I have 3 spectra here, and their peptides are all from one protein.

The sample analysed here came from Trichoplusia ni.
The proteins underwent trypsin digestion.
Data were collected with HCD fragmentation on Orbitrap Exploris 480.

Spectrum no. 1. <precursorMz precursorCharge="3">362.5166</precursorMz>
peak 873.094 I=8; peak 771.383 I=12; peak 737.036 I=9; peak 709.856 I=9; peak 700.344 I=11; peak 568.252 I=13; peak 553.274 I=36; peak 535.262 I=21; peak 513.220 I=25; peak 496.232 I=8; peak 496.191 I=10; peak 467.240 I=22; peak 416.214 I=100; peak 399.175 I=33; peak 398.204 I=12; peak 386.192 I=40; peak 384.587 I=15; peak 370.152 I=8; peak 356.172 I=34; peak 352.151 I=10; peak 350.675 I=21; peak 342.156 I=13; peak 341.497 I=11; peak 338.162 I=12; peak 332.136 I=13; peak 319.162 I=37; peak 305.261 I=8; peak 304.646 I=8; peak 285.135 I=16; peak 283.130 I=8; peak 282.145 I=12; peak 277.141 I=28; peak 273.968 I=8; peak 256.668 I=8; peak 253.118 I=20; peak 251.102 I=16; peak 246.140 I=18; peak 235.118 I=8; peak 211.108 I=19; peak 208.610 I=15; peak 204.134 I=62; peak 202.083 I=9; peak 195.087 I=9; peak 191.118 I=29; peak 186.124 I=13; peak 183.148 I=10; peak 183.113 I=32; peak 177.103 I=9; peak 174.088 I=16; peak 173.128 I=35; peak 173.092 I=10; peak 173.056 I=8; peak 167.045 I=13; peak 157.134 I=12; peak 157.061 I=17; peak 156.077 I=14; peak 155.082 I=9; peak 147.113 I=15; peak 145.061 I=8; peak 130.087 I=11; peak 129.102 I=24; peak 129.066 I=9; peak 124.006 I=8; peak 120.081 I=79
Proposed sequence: NSLAFHPDGK
Posterior probability: 0.99
Competing matches: -
Identified fragments: Imm-F = 120.081, y1-H2O+ = 129.102, y1-NH3+ = 130.087, internal DG-CO = 145.061, y1+ = 147.113, internal DG = 173.056, a2+ = 174.088, y2-H2O+ = 186.124, b2+ = 202.083, y2+ = 204.134, y4++ = 208.610, internal HP = 235.118, y5++ = 277.141, internal FH = 285.135, y3+ = 319.162, y6++ = 350.675, internal AFH = 356.172, y7++ = 386.192, y4-H2O+ = 398.204, y4+ = 416.214, y5-H2O+ = 535.262, y5+ = 553.274, y6+ = 700.344, y7+ = 771.383

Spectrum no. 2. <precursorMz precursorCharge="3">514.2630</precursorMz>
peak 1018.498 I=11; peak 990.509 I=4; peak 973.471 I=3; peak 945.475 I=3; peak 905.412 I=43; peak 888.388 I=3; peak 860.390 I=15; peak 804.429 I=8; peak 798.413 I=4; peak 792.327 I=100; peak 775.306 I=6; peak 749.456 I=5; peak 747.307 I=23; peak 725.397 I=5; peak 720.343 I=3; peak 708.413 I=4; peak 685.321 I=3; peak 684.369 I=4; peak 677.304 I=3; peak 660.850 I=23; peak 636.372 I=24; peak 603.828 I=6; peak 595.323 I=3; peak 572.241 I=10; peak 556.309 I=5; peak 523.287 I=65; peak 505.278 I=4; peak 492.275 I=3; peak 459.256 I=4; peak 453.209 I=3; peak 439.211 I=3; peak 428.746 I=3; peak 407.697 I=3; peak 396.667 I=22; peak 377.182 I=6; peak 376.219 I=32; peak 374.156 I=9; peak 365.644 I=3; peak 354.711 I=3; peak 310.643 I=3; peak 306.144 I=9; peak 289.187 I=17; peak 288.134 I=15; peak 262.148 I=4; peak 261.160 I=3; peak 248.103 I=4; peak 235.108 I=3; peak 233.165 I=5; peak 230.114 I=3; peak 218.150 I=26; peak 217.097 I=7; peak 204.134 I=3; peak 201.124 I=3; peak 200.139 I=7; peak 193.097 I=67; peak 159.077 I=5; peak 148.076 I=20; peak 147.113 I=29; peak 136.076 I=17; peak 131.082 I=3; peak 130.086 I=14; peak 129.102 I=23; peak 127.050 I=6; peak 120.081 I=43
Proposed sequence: (+57.02)-YNREGDLLFSAAK
Posterior probability: 0.85
Competing matches: -
Identified fragments: Imm-F = 120.081, y1-H2O+ = 129.102, y1-NH3+ = 130.086, internal SA-CO = 131.082, Imm-Y = 136.076, y1+ = 147.113, internal SA = 159.077, a1+ = 193.097, y2-H2O+ = 200.139, y2-NH3+ = 201.124, internal FS-H2O = 217.097, y2+ = 218.150, internal SAA = 230.114, internal LF-CO = 233.165, internal FS = 235.108, internal LF = 261.160, y5++ = 262.148, internal FSA-H2O = 288.134, y3+ = 289.187, internal FSA = 306.144, b4++ = 310.643, y4+ = 376.219, internal FSAA = 377.182, b6++ = 396.667, b7++ = 453.209, y5-H2O+ = 505.278, y5+ = 523.287, y11++ = 603.828, y6+ = 636.372, y12++ = 660.850, b5+ = 677.304, y7+ = 749.456, b6-NH3+ = 775.306, b6+ = 792.327, b7-NH3+ = 888.388, b7+ = 905.412, b8+ = 1018.498

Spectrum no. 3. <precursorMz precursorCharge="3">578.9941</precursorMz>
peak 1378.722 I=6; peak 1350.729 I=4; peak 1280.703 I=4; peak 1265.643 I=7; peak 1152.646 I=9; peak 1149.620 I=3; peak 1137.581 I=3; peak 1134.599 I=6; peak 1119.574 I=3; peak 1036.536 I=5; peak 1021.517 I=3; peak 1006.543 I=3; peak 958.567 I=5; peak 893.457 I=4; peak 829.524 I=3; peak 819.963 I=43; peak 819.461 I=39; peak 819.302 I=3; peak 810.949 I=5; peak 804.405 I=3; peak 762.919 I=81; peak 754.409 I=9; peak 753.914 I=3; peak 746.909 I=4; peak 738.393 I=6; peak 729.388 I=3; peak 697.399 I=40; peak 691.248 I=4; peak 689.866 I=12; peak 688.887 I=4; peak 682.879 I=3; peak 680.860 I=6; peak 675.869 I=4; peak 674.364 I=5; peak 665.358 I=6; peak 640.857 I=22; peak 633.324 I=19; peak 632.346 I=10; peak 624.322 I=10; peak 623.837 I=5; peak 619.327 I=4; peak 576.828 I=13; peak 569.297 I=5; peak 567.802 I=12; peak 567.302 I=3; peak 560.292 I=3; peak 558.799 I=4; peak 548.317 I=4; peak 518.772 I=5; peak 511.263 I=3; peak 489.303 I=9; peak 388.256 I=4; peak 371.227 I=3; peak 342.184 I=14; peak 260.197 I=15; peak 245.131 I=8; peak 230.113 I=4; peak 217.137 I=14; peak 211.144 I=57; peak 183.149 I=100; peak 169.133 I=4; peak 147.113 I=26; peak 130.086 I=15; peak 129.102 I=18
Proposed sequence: PLMLQGHERAITQIK
Posterior probability: 0.99
Competing matches: -
Identified fragments: y1-H2O+ = 129.102, y1-NH3+ = 130.086, y1+ = 147.113, a2+ = 183.149, b2+ = 211.144, internal LM-CO = 217.137, internal TQ = 230.113, internal LM = 245.131, y2+ = 260.197, b3+ = 342.184, y3-NH3+ = 371.227, y3+ = 388.256, y4+ = 489.303, y9++ = 548.317, b10++ = 567.302, y10++ = 576.828, b11++ = 623.837, y11-NH3++ = 632.346, y11++ = 640.857, b12-H2O++ = 665.358, b12++ = 674.364, y12-NH3++ = 688.887, y12++ = 697.399, b13-H2O++ = 729.388, b13++ = 738.393, y13-H2O++ = 753.914, y13-NH3++ = 754.409, y13++ = 762.919, y14-NH3++ = 810.949, y14++ = 819.461, y14++ 13C = 819.963, y7+ = 829.524, y8+ = 958.567, y10+ = 1152.646, y11+ = 1280.703

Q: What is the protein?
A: Eukaryotic translation initiation factor 3 subunit I (LOC113494477, A0A7E5VK21).

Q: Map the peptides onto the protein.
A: PLMLQGHERAITQIK (3-17), YNREGDLLFSAAK (18-30), NSLAFHPDGK (290-299).

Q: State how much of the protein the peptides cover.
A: 38 of 329 residues, which is 12%.